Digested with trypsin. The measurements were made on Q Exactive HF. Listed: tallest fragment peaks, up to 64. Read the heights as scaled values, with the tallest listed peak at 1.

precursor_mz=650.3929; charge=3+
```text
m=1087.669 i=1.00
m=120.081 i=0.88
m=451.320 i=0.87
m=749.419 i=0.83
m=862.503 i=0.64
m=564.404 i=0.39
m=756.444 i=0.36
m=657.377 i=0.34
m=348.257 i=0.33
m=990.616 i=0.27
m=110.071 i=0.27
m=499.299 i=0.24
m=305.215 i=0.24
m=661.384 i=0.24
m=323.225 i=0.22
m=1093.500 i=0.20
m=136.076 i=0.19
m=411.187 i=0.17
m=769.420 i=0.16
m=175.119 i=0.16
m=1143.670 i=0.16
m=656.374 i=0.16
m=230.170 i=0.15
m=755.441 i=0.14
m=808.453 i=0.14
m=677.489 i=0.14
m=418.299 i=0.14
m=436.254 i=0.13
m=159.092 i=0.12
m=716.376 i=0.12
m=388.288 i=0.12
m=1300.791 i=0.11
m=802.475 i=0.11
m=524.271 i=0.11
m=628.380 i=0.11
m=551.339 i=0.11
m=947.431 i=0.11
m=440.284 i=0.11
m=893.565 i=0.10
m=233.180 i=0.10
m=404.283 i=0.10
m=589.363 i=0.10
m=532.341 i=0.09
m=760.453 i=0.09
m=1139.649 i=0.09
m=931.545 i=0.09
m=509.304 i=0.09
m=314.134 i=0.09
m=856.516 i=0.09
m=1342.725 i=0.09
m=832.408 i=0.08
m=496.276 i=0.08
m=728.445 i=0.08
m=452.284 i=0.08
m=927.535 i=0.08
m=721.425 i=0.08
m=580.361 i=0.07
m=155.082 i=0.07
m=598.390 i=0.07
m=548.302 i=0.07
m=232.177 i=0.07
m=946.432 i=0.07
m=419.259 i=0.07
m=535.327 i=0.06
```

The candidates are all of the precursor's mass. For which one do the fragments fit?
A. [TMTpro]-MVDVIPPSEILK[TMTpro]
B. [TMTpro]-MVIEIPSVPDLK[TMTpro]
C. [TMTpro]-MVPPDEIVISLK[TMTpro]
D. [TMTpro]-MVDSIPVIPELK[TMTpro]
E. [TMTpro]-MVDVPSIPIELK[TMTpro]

A. Matches (b and y ions) = 10 for A, 4 for B, 4 for C, 4 for D and 5 for E.

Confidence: firm
Fragment assignments:
451.320	y_1
564.404	y_2
677.489	y_3
893.565	y_5
990.616	y_6
1087.669	y_7
436.254	b_1
535.327	b_2
749.419	b_4
862.503	b_5
721.425	a_4
314.134	int. PSE
411.187	int. PPSE
524.271	int. PPSEI
305.215	intact tag